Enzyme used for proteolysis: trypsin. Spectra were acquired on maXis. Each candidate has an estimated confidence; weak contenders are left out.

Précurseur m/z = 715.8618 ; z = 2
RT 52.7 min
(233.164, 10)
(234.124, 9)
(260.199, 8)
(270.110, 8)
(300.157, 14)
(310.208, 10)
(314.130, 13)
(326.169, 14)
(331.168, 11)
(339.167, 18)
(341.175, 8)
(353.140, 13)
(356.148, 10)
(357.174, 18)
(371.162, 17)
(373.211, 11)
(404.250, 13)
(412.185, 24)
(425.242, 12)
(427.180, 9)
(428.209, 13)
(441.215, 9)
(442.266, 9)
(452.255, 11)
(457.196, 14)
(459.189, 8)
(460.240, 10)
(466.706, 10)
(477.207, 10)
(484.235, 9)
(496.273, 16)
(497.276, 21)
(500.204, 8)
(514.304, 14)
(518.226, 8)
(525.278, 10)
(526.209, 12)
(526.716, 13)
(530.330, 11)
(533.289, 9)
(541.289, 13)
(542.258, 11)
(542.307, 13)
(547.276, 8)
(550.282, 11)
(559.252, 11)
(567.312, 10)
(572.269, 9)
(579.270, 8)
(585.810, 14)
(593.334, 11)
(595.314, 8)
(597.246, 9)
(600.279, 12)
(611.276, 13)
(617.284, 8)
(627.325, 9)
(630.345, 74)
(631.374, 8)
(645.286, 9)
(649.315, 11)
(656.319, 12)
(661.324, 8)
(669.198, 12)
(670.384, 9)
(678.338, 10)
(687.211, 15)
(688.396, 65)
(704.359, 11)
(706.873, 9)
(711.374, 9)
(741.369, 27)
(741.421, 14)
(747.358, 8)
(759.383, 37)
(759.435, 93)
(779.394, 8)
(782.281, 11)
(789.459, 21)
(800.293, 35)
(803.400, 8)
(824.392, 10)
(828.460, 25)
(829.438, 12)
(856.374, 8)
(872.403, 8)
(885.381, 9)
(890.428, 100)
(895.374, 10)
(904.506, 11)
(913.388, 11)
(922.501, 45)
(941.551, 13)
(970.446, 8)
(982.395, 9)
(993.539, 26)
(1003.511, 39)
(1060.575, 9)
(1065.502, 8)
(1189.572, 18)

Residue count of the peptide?
Length: 14 residues.

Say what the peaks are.
404.250: y4, 533.289: y5, 630.345: y6, 759.383: y7, 890.428: y8, 1003.511: y9, 1189.572: y11, 357.174: b4, 428.209: b5, 541.289: b6, 741.369: y7-H2O, 872.403: y8-H2O, 678.338: y13-H2O^2+, 339.167: b4-H2O, 326.169: int. PEV, 484.235: int. PEVGT

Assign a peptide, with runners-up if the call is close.
GALDALMEPEVGTK
ID confidence: 99%